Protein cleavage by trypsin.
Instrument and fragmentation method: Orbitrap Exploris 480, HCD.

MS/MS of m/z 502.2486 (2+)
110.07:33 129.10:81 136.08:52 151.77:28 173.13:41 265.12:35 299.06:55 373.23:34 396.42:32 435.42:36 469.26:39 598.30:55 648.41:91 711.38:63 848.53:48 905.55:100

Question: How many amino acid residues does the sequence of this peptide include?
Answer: 7 amino acid residues.

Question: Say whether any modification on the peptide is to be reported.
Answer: The answer is no.

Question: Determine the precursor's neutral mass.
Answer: 1002.483 Da; that is (m/z − 1.00728) times 2.

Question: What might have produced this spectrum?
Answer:
1. EYLEFFR (prob. 98%)

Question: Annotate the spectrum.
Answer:
136.08: imm Y
265.12: a2
469.26: y3
598.30: y4
711.38: y5

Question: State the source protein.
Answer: Zinc finger and BTB domain-containing protein 7A (Zbtb7a, O88939), residues 159 to 165.

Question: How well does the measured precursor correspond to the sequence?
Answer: The calculated m/z comes out at 502.2478, for an error of +1.6 ppm.

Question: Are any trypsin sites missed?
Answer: No.